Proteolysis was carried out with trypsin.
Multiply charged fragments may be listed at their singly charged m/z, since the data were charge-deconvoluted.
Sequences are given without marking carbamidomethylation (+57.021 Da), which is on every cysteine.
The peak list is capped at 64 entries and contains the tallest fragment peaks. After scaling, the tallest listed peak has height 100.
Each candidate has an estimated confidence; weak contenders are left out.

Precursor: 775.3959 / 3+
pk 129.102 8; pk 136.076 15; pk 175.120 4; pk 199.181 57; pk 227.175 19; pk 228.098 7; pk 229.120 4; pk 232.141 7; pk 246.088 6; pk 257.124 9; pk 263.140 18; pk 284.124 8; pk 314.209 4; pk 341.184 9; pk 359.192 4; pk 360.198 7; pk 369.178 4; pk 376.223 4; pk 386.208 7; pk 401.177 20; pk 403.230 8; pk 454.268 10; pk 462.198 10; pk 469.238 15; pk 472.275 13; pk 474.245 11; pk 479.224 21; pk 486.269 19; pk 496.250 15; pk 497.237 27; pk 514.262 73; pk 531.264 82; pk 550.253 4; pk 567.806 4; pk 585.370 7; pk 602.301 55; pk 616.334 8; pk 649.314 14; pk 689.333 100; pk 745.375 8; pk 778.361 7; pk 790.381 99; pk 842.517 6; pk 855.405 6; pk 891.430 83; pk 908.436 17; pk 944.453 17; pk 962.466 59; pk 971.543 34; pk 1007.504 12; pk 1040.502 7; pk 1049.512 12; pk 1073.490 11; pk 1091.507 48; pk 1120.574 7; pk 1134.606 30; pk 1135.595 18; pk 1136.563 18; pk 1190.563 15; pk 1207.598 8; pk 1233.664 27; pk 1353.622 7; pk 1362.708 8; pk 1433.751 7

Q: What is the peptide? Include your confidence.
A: LISSAIKEEYVEATTSAGNQGR [near certain]

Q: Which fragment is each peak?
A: {"175.12": "y1", "232.14": "y2", "360.20": "y3", "474.25": "y4", "531.26": "y5", "602.30": "y6", "689.33": "y7", "790.38": "y8", "891.43": "y9", "962.47": "y10", "1091.51": "y11", "1190.56": "y12", "1353.62": "y13", "1049.51": "y20^2", "227.18": "b2", "314.21": "b3", "472.28": "b5", "585.37": "b6", "971.54": "b9", "486.27": "b9^2", "1134.61": "b10", "567.81": "b10^2", "1233.66": "b11", "1362.71": "b12", "1433.75": "b13", "944.45": "y10-H2O", "1073.49": "y11-H2O", "1040.50": "y20-H2O^2", "454.27": "b5-H2O", "199.18": "a2", "229.12": "internal VE", "263.14": "internal YV", "359.19": "internal ISSA", "550.25": "internal KEEY", "136.08": "imm Y"}